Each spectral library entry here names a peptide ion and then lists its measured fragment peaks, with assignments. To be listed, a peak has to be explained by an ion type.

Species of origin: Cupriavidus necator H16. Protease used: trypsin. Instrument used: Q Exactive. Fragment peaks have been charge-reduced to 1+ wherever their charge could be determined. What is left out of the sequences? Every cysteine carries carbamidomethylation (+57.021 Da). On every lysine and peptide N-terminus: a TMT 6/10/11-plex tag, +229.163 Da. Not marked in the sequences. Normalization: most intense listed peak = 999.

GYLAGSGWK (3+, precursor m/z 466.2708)
136.077 [87] <immonium Y>
159.093 [262] <immonium W>
230.172 [999] <whole tag>
287.194 [83] <b1>
376.278 [705] <y1>
422.262 [92] <a2>
450.258 [239] <b2>
562.357 [67] <y2>
563.341 [248] <b3>
634.378 [97] <b4>
Confidence: near certain

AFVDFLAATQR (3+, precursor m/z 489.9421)
120.082 [961] <immonium F>
158.093 [50] <y1-NH3>
175.120 [215] <y1>
230.171 [260] <whole tag>
273.214 [63] <a1>
286.153 [81] <y2-NH3>
301.209 [163] <b1>
404.227 [116] <y3>
448.278 [228] <b2>
475.265 [267] <y4>
546.302 [530] <y5>
547.347 [107] <b3>
659.386 [106] <y6>
662.373 [999] <b4>
781.446 [90] <a5>
809.442 [287] <b5>
Confidence: near certain

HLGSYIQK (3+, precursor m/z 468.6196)
101.072 [103] <immonium Q>
110.072 [115] <immonium H>
136.077 [938] <immonium Y>
230.172 [840] <whole tag>
339.236 [87] <a1>
367.231 [518] <b1>
376.278 [999] <y1>
480.315 [157] <b2>
487.310 [379] <y2-NH3>
504.337 [702] <y2>
537.337 [448] <b3>
596.374 [251] <a4>
606.359 [616] <b4-H2O>
617.421 [179] <y3>
624.369 [659] <b4>
759.438 [373] <a5>
769.421 [91] <b5-H2O>
787.432 [201] <b5>
Confidence: near certain

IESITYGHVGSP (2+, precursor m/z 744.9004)
110.072 [999] <immonium H>
116.072 [64] <y1>
136.077 [235] <immonium Y>
167.094 [150] <internal GH-CO>
185.093 [39] <y2-H2O>
195.089 [46] <internal GH>
230.172 [394] <whole tag>
315.261 [50] <a1>
343.256 [72] <b1>
472.299 [62] <b2>
559.331 [83] <b3>
672.416 [136] <b4>
755.454 [102] <b5-H2O>
773.463 [214] <b5>
918.516 [74] <b6-H2O>
936.526 [97] <b6>
993.548 [649] <b7>
1102.614 [305] <a8>
1130.609 [246] <b8>
1286.702 [68] <b10>
Confidence: near certain

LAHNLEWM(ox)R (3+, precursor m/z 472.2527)
102.056 [184] <immonium E>
110.072 [999] <immonium H>
158.093 [115] <y1-NH3>
159.092 [167] <immonium W>
175.120 [429] <y1>
230.171 [977] <whole tag>
315.261 [123] <a1>
343.256 [291] <b1>
414.293 [729] <b2>
444.238 [99] <y3-CH4SO>
523.358 [265] <a3>
551.353 [466] <b3>
573.280 [92] <y4-CH4SO>
665.396 [261] <b4>
Confidence: very likely